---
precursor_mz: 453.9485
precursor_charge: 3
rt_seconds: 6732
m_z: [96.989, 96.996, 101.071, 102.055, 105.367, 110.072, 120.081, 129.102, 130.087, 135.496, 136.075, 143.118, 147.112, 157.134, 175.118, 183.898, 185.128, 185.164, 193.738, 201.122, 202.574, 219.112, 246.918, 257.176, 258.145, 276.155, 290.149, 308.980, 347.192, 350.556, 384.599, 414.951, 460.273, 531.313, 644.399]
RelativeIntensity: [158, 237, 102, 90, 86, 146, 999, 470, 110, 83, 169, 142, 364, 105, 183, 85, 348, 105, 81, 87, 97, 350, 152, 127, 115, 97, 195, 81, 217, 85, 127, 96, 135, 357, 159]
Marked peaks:
147.112 → y1 +K
276.155 → y2 +E
347.192 → y3 +A
460.273 → y4 +L
531.313 → y5 +A
644.399 → y6 +L
219.112 → b2 +FA
290.149 → b3 +A
129.102 → y1-H2O
130.087 → y1-NH3
258.145 → y2-H2O
157.134 → AL-CO internal
185.128 → AL internal
201.122 → TV internal
102.055 → immonium E
120.081 → immonium F
Suggested sequence: FAALITVLALAEK
Conf.: very strong, 99%
Mods: none; Formula: C65H110N14O17; Theoretical neutral mass: 1358.8173 Da; Precursor mass error: +4.6 ppm; Cleavages seen: 8 of 12; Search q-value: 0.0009; From protein: HEAT repeat-containing protein 1 (HEATR1, Q9H583); Residues: 2082-2094; Protein's organism: Homo sapiens

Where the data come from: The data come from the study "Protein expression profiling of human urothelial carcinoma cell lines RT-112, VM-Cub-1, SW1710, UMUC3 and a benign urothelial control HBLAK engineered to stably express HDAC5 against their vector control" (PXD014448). Derived from Homo sapiens. Protease for the digest: trypsin. Data were collected with HCD fragmentation on Q Exactive.